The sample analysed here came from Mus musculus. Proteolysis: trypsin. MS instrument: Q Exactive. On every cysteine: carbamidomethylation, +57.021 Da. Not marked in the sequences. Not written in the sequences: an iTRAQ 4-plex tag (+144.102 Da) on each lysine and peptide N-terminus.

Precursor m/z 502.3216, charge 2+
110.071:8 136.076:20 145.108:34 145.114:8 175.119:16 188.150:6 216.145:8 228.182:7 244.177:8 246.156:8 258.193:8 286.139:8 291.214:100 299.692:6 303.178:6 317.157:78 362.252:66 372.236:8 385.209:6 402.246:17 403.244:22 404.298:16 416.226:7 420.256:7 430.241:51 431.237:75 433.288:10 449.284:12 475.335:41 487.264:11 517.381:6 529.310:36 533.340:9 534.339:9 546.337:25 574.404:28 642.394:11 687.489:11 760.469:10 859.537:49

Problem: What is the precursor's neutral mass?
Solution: Multiplying (m/z − 1.00728) by 2 gives a neutral mass of 1002.629 Da.

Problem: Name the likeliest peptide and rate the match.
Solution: GDIVIAK (confidence 95%)

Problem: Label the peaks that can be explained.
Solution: y1 291.214 | y2 362.252 | y3 475.335 | y4 574.404 | y5 687.489 | b2 317.157 | b3 430.241 | b4 529.310 | b5 642.394 | a3 402.246 | tag ion 145.108

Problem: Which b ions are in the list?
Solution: b2, b3, b4 and b5.

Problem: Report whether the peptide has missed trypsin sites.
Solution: Missed cleavages: none.